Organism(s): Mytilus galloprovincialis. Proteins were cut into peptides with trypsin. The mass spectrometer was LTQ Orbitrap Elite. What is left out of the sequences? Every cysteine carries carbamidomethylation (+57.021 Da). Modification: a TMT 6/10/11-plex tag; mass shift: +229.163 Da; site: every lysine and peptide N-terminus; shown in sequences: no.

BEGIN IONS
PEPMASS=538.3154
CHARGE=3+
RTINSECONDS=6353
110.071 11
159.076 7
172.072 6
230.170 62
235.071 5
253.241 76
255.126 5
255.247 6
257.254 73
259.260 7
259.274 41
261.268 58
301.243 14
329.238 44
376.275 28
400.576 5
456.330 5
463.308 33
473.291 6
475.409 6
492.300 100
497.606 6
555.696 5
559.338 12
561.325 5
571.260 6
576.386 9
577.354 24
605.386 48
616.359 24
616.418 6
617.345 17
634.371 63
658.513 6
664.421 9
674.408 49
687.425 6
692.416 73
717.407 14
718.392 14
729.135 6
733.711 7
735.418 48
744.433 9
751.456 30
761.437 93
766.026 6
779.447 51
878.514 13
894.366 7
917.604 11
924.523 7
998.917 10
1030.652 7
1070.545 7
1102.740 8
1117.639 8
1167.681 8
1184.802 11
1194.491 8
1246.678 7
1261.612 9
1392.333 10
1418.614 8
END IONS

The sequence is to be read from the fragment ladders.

Precursor at m/z 538.3154 and 3+, hence neutral mass 1611.924 Da.

Stepping through the y ions from the C-terminus, beginning from water plus a proton (19.018):
y1 376.275: +357.257 = K(+229.16)
y2 463.308: +87.033 = S
y3 577.354: +114.046 = N
y4 634.371: +57.017 = G
y5 735.418: +101.047 = T
Delta (MH+ - last y): 877.51 = an open gap

In the b series, reading runs from the N-terminus and begins at a proton (1.007):
b1 329.238: +328.231 = V with the terminal +229.16
b2 492.300: +163.062 = Y
b3 605.386: +113.086 = L/I
b4 692.416: +87.030 = S
b5 779.447: +87.031 = S
b6 878.514: +99.067 = V

The matched sequence, VYISSVTGNSK, has a theoretical mass of 1611.924 Da. The masses do not tell L from I, so that choice is not read from the ladders.

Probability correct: 0.99
Assignments: internal-TG = 159.076, internal-GN = 172.072, whole tag = 230.170, a1 = 301.243, b1 = 329.238, y1 = 376.275, y2 = 463.308, b2 = 492.300, y3-H2O = 559.338, y9++ = 561.325, y3 = 577.354, b3 = 605.386, y4-H2O = 616.359, y4-NH3 = 617.345, y4 = 634.371, a4 = 664.421, b4-H2O = 674.408, b4 = 692.416, y5-H2O = 717.407, y5-NH3 = 718.392, y5 = 735.418, a5 = 751.456, b5-H2O = 761.437, b5 = 779.447, b6 = 878.514